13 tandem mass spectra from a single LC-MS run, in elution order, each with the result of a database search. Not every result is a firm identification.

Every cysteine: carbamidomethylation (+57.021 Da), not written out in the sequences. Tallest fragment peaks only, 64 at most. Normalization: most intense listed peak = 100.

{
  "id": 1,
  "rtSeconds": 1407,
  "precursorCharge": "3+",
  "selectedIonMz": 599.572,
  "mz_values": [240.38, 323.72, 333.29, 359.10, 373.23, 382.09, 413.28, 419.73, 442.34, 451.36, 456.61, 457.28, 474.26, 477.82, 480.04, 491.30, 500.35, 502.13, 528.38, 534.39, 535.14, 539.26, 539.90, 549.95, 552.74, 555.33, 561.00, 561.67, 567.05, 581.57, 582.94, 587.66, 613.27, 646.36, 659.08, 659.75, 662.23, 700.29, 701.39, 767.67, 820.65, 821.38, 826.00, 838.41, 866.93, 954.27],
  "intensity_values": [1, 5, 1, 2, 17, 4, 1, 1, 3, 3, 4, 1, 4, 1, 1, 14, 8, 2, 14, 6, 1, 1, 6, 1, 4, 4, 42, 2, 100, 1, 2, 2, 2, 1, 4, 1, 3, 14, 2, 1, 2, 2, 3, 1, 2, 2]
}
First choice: RRS[+79.9663]PS[+79.9663]VSS[+79.9663]PEPTEK - 60%; or RRS[+79.9663]PS[+79.9663]VS[+79.9663]SPEPTEK - 35%
The site of the modification is ambiguous.
Ions assigned for the first candidate: 474.26 (y4), 700.29 (y6 +PE), 954.27 (y8 +SS[+79.9663]), 659.08 (y11^2 +PS[+79.9663]V), 359.10 (y3-H2O), 382.09 (b3-H3PO4), 323.72 (b5-H3PO4^2), 373.23 (b6-H3PO4^2), 456.61 (b7-H2O^2), 500.35 (b8-H3PO4^2), 567.05 (precursor-H3PO4^3), 701.39 (y6 iso1)

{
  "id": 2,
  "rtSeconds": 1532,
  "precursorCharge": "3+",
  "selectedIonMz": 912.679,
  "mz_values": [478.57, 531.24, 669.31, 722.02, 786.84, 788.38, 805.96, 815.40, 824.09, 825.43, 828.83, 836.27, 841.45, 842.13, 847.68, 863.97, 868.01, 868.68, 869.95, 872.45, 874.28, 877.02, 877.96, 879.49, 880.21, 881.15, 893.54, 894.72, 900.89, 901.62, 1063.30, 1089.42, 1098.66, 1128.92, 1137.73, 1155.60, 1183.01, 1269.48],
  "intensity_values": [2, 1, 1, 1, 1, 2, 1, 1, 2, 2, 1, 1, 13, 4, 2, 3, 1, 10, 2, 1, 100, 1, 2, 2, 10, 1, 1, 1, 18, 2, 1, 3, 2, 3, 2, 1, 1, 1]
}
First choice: ET[+79.9663]NVS[+79.9663]KEDTDQEEKAS[+79.9663]NEDVTK - 30%; or ET[+79.9663]NVS[+79.9663]KEDTDQEEKASNEDVT[+79.9663]K - 10%
The site of the modification is ambiguous.
Ions assigned for the first candidate: 1137.73 (b18^2), 1128.92 (b18-H2O^2), 880.21 (precursor-H3PO4^3)

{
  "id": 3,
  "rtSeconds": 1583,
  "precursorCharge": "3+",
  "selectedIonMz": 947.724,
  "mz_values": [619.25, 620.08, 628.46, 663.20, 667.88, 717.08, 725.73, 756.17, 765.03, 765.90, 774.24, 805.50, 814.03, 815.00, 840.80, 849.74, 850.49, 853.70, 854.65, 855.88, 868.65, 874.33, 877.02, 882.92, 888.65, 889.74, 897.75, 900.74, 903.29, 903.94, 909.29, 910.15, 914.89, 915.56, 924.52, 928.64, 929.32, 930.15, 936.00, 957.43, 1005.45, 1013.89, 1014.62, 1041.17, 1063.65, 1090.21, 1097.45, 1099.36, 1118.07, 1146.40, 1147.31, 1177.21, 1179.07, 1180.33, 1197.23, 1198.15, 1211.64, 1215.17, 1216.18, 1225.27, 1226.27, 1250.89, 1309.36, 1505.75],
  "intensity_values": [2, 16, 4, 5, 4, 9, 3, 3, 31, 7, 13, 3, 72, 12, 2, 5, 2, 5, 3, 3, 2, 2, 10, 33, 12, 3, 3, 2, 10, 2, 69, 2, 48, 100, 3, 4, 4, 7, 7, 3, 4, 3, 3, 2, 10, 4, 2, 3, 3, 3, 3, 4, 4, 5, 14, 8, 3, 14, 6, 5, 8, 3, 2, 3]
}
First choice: S[+79.9663]HSGTS[+79.9663]PDNTAPPPPPPRPQPSHS[+79.9663]R - 20%; or S[+79.9663]HSGTS[+79.9663]PDNTAPPPPPPRPQPS[+79.9663]HSR - 15%; or SHS[+79.9663]GTS[+79.9663]PDNTAPPPPPPRPQPSHS[+79.9663]R - 15%; or S[+79.9663]HSGTSPDNT[+79.9663]APPPPPPRPQPSHS[+79.9663]R - 10%
The site of the modification is ambiguous.
Ions assigned for the first candidate: 663.20 (y5), 620.08 (y10^2), 1146.40 (y20^2), 929.32 (b8), 1215.17 (b11 +NTA), 774.24 (y6-NH3), 667.88 (y12-H3PO4^2), 1097.45 (y20-H3PO4^2), 928.64 (b18-H3PO4^2), 1041.17 (b20-H3PO4^2), 717.08 (b6 or y12^2), 814.03 (y14^2 or b7), 1197.23 (y21^2 or b11-H2O), 915.56 (precursor-H3PO4^3), 1216.18 (b11 iso1)

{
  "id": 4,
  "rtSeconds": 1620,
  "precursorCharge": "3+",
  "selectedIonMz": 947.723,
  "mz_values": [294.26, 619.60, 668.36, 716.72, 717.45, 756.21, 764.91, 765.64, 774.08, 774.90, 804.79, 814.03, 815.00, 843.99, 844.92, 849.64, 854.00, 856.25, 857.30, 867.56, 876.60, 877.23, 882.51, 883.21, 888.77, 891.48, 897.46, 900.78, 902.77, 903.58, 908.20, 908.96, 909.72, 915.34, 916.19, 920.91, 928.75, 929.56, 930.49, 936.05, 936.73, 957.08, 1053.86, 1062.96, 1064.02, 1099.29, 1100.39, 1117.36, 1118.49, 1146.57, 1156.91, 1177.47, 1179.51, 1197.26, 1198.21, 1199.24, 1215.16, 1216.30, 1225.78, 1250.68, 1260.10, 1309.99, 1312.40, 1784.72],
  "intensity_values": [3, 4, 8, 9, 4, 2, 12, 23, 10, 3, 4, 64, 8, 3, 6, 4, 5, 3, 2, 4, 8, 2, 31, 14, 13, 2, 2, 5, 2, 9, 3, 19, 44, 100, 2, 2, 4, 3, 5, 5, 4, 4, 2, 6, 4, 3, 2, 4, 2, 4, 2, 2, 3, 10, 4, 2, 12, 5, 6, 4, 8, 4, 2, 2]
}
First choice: SHS[+79.9663]GTS[+79.9663]PDNTAPPPPPPRPQPSHS[+79.9663]R - 35%; or SHS[+79.9663]GTS[+79.9663]PDNTAPPPPPPRPQPS[+79.9663]HSR - 20%; or SHSGT[+79.9663]S[+79.9663]PDNTAPPPPPPRPQPSHS[+79.9663]R - 15%; or S[+79.9663]HSGTS[+79.9663]PDNTAPPPPPPRPQPSHS[+79.9663]R - 10%
The site of the modification is ambiguous.
Ions assigned for the first candidate: 716.72 (y12^2), 957.08 (y17^2), 1062.96 (y19^2 +PD), 1146.57 (y20^2 +S[+79.9663]), 1215.16 (b11), 1312.40 (b12 +P), 1250.68 (b23^2), 774.08 (y6-NH3), 804.79 (y14-H2O^2), 1260.10 (y23-H3PO4^2), 1117.36 (b11-H3PO4), 765.64 (y13^2 or y21-H3PO4^3), 814.03 (b7 or y14^2), 1197.26 (b11-H2O or y21^2), 915.34 (precursor-H3PO4^3), 774.90 (y6-NH3 iso1), 1118.49 (b11-H3PO4 iso1), 1216.30 (b11 iso1)

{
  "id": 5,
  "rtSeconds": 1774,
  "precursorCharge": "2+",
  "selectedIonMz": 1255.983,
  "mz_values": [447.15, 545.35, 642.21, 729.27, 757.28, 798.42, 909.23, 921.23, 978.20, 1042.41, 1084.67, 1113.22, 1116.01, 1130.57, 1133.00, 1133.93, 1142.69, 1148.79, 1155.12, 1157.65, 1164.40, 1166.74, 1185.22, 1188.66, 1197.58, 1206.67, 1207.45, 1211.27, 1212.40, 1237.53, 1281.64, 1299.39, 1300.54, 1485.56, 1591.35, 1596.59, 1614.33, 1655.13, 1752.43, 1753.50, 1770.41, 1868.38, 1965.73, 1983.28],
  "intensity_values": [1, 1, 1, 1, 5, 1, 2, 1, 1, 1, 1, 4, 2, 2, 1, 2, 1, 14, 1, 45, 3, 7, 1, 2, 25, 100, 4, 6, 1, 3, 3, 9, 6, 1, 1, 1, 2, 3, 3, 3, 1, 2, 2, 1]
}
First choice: IVKGEDDYYTDGEES[+79.9663]S[+79.9663]DDGKK picked at isotope +1 - 90%
Ions assigned: 447.15 (y4), 1211.27 (y10), 1753.50 (y14), 642.21 (b6), 757.28 (b7 +D), 1299.39 (b11), 1485.56 (b13 +GE), 1113.22 (y10-H3PO4), 1596.59 (b14-H2O), 1965.73 (b17-H3PO4), 1206.67 (precursor-H3PO4^2), 1212.40 (y10 iso1), 1300.54 (b11 iso1)

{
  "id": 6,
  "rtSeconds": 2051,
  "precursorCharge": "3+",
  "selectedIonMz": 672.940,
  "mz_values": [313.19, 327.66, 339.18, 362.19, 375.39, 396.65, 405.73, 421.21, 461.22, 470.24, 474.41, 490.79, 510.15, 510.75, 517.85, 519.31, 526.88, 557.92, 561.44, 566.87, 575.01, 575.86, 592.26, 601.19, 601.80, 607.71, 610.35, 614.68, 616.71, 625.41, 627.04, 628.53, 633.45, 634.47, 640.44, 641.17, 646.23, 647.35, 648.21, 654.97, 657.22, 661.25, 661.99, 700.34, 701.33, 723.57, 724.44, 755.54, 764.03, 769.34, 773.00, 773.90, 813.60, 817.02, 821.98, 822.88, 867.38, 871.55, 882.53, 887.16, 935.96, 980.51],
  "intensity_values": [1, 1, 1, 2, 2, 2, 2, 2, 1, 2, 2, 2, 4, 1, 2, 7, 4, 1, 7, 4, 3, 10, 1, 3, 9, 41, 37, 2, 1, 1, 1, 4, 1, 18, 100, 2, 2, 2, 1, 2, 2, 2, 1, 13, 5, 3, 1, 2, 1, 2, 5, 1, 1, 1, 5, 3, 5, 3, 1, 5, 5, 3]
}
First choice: SS[+79.9663]RRSS[+79.9663]SELS[+79.9663]PEVVEK - 20%; or S[+79.9663]SRRSS[+79.9663]SELS[+79.9663]PEVVEK - 15%; or SSRRS[+79.9663]S[+79.9663]SELS[+79.9663]PEVVEK - 10%; or SS[+79.9663]RRS[+79.9663]SSELS[+79.9663]PEVVEK - 10%
The site of the modification is ambiguous.
Ions assigned for the first candidate: 700.34 (y6), 867.38 (y7 +S[+79.9663]), 980.51 (y8 +L), 490.79 (y8^2), 519.31 (b8^2), 575.86 (b9^2 +L), 821.98 (b13^2), 871.55 (b14^2 +V), 935.96 (b15^2 +E), 769.34 (y7-H3PO4), 362.19 (b6-H3PO4^2), 405.73 (b7-H3PO4^2), 526.88 (b9-H3PO4^2), 610.35 (b10-H3PO4^2), 773.00 (b13-H3PO4^2), 887.16 (b15-H3PO4^2), 640.44 (precursor-H3PO4^3), 701.33 (y6 iso1)

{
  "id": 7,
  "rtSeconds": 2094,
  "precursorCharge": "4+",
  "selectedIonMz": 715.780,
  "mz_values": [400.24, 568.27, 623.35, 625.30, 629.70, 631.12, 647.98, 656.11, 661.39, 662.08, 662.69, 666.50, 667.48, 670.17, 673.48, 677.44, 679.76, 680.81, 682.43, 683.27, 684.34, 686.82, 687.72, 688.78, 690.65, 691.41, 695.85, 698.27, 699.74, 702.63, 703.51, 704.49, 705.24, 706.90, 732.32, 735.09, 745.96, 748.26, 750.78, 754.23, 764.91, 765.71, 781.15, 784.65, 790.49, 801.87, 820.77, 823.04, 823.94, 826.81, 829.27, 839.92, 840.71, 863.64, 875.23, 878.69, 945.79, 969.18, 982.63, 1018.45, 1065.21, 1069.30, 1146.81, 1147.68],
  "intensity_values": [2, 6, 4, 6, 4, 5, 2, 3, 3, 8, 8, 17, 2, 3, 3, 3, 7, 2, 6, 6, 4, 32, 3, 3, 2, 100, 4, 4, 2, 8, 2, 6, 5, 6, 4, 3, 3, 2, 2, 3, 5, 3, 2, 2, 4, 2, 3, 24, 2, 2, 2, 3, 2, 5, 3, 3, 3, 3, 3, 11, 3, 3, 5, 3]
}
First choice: LPAPAKPEQDS[+79.9663]DS[+79.9663]DS[+79.9663]EGAAEGPAGAPR - 55%
Ions assigned: 400.24 (y4), 568.27 (y6 +PA), 1018.45 (b18^2), 691.41 (precursor-H3PO4^4)

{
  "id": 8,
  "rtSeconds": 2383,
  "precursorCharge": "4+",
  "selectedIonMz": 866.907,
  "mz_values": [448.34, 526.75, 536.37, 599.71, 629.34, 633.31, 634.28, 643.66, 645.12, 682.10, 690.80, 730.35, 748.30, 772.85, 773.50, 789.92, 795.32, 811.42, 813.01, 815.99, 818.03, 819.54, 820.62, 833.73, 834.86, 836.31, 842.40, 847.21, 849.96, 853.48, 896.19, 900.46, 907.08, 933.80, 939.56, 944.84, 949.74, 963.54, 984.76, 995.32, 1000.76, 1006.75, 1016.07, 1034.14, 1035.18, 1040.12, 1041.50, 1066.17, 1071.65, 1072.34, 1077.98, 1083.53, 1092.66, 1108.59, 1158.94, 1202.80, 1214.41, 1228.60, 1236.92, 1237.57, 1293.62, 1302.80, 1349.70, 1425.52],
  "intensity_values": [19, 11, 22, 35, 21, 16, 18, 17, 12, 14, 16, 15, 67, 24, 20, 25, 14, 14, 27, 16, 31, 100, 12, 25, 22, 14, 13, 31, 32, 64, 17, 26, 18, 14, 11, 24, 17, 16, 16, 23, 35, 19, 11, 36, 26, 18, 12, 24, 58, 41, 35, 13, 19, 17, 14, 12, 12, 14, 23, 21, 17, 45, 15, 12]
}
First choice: PDSRDDQQQGASLGTSQDNSQTSSLIDGQTLSK - 90%
Ions assigned: 448.34 (y4), 633.31 (y6 +GQ), 748.30 (y7 +D), 789.92 (y15^2), 847.21 (y16^2 +D), 1034.14 (y20^2), 599.71 (b11^2), 1000.76 (b19^2), 1108.59 (b21^2 +SQ), 1158.94 (b22^2 +T), 1202.80 (b23^2 +S), 1302.80 (b25^2 +SL), 730.35 (y7-H2O), 1293.62 (b25-H2O^2)

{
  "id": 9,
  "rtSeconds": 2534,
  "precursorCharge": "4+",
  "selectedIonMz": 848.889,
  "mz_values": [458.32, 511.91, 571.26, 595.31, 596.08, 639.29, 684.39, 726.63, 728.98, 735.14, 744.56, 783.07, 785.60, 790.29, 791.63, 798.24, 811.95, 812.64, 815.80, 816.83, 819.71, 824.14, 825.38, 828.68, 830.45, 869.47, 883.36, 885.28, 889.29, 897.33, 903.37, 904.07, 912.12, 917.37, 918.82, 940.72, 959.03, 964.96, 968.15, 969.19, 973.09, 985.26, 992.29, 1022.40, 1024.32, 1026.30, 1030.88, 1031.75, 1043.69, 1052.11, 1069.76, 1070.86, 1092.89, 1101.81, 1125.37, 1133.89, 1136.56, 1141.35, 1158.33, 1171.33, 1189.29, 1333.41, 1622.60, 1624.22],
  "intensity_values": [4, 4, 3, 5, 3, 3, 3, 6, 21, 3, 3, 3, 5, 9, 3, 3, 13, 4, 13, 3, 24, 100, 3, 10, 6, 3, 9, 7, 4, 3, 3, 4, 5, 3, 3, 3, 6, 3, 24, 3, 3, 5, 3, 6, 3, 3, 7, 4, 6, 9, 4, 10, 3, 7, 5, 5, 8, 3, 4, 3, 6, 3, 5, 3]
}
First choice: LHDDEAMETEKPLLPSQPAVS[+79.9663]PQAST[+79.9663]PVSR picked at isotope +2 - 65%; or LHDDEAMETEKPLLPSQPAVS[+79.9663]PQAS[+79.9663]TPVSR picked at isotope +2 - 10%; or LHDDEAMETEKPLLPSQPAVS[+79.9663]PQASTPVS[+79.9663]R picked at isotope +2 - 5%
The site of the modification is ambiguous.
Ions assigned for the first candidate: 458.32 (y4), 639.29 (y5 +T[+79.9663]), 1022.40 (y9), 1189.29 (y10 +S[+79.9663]), 1622.60 (b14), 968.15 (b17^2 +PSQ), 1052.11 (b19^2 +PA), 1024.32 (b9-H2O), 728.98 (y13^2 or b20-H2O^3), 790.29 (b21^3 or b22-H3PO4^3), 883.36 (b24-H2O^3 or b24-NH3^3), 824.14 (precursor-H3PO4^4)

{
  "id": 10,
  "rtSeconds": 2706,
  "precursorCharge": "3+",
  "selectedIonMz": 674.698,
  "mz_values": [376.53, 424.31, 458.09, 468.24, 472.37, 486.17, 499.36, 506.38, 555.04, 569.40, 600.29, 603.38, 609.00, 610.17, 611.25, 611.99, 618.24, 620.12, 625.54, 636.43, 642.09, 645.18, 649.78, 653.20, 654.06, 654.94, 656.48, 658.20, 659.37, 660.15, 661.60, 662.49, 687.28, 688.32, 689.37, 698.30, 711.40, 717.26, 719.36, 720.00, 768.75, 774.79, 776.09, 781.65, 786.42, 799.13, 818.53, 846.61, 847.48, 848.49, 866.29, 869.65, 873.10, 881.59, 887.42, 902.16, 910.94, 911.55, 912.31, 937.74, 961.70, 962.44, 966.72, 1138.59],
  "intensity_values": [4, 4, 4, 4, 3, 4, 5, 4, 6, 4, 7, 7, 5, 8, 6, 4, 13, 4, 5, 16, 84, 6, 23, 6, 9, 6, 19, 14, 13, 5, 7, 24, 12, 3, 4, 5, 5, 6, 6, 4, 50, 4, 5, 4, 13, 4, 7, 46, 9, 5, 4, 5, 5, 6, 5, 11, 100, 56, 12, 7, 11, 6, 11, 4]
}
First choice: VTEGVVDVIVYPSATDKTK picked at isotope +1 - 99%
Ions assigned: 611.99 (y11^2), 661.60 (y12^2 +V), 768.75 (y14^2 +VD), 846.61 (y16^2 +GV), 910.94 (y17^2 +E), 961.70 (y18^2 +T), 486.17 (b5), 636.43 (b12^2), 887.42 (b17^2), 902.16 (y17-H2O^2), 468.24 (b5-H2O)

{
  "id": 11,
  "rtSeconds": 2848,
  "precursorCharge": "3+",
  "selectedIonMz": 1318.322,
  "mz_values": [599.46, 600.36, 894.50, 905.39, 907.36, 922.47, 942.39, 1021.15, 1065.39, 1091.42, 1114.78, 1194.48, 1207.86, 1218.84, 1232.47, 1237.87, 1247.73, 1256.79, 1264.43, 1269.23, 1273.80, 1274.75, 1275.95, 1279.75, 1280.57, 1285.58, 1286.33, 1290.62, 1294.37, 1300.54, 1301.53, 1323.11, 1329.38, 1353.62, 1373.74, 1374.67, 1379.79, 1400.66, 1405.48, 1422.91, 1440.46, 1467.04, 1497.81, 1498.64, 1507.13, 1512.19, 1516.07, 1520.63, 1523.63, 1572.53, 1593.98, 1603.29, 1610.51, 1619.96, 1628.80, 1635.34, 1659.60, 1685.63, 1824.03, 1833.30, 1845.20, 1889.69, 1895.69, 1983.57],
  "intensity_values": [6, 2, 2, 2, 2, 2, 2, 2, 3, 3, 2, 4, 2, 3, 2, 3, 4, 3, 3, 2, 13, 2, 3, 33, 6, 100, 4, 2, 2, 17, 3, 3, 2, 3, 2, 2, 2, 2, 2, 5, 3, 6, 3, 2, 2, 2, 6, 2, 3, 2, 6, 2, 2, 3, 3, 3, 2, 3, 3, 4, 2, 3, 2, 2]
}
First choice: NQENVSHLSVSSASPTSSVASAAGSVTSSSLQKS[+79.9663]PTLLR picked at isotope +1 - 45%; or NQENVSHLSVSSASPTSSVASAAGSVTS[+79.9663]SSLQKSPTLLR picked at isotope +1 - 10%; or NQENVSHLSVSSASPTSSVASAAGSVTSS[+79.9663]SLQKSPTLLR picked at isotope +1 - 10%; or NQENVSHLSVSSASPTSSVASAAGSVTSSS[+79.9663]LQKSPTLLR picked at isotope +1 - 5%
The site of the modification is ambiguous.
Ions assigned for the first candidate: 599.46 (y5), 894.50 (y7 +KS[+79.9663]), 1497.81 (y13), 1021.15 (y20^2), 1256.79 (y25^2), 1300.54 (y26^2 +S), 1422.91 (y29^2 +SSA), 1516.07 (y31^2 +SV), 1572.53 (y32^2 +L), 1194.48 (y36^3), 1279.75 (y38^3 +QE), 922.47 (b8), 1353.62 (b13), 1440.46 (b14 +S), 1593.98 (b33^2), 1889.69 (b38^2), 1065.39 (y22-H3PO4^2), 1467.04 (y31-H3PO4^2), 1523.63 (y32-H3PO4^2), 1635.34 (y34-H3PO4^2), 1091.42 (b10-NH3), 1824.03 (b37-H2O^2), 1285.58 (precursor-H3PO4^3), 600.36 (y5 iso1), 1498.64 (y13 iso1)

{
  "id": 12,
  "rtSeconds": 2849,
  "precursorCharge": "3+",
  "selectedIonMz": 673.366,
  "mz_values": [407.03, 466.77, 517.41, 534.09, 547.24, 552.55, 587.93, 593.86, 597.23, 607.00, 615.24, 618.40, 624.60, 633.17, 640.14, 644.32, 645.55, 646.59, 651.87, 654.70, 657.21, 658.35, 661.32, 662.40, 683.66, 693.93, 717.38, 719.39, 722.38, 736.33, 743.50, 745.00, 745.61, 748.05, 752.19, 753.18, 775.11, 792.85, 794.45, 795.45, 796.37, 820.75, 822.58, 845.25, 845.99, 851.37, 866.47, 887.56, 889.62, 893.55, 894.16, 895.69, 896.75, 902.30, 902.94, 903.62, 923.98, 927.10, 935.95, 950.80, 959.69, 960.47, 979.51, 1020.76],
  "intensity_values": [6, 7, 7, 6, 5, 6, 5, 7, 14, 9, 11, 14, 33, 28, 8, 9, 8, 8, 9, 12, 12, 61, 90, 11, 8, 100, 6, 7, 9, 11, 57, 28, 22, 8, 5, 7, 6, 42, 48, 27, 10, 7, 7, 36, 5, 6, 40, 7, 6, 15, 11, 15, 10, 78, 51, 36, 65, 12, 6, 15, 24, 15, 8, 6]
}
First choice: VNDTVQISLDSGKITDAIK picked at isotope +1 - 99%
Ions assigned: 547.24 (y5), 466.77 (y9^2), 624.60 (y12^2 +SLD), 745.00 (y14^2 +QI), 794.45 (y15^2 +V), 845.25 (y16^2 +T), 902.30 (y17^2 +D), 959.69 (y18^2 +N), 657.21 (b6), 935.95 (b18^2), 927.10 (b18-H2O^2)

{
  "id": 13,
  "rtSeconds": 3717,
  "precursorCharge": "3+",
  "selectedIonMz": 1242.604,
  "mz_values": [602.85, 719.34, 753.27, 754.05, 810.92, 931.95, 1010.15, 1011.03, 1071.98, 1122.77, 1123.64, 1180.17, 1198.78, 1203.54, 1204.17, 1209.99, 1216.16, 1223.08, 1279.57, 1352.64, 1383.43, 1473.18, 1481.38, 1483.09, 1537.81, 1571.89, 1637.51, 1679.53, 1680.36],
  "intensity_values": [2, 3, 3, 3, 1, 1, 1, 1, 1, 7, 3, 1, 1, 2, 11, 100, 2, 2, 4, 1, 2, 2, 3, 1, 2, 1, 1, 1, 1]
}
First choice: LRSQS[+79.9663]ECQVLAEPEGVVAADWDILMQPPPRPR picked at isotope +1 - 55%; or LRS[+79.9663]QSECQVLAEPEGVVAADWDILMQPPPRPR picked at isotope +1 - 30%; or LRS[+79.9663]QSECQVLAEPEGVVAADWDILMQ[+0.9840]PPPRPR - 5%
Ions assigned for the first candidate: 719.34 (y6), 1122.77 (y20^2), 1223.08 (y22^2 +AE), 1279.57 (y23^2 +L), 1481.38 (b12), 1209.99 (precursor-H3PO4^3)

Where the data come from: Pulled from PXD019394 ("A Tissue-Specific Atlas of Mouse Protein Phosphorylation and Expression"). Biological source: Mus musculus. Part of a tissue atlas of mouse protein expression and phosphorylation across nine tissues. These runs hold brain protein expression profiled by GeLC-MS, with 12 gel slices, and testis phosphoproteome profiled by SCX fractionation and IMAC enrichment, with 12 fractions each injected twice. Recorded for this sample: run type: fraction series; material: testis; extract: phosphopeptides, SCX-IMAC enrichment; fraction: 10. Proteolysis: trypsin. The fragmentation method was CID, and the measurements were made on LTQ Orbitrap. Low-resolution MS/MS; allow 0.5 m/z on fragment masses.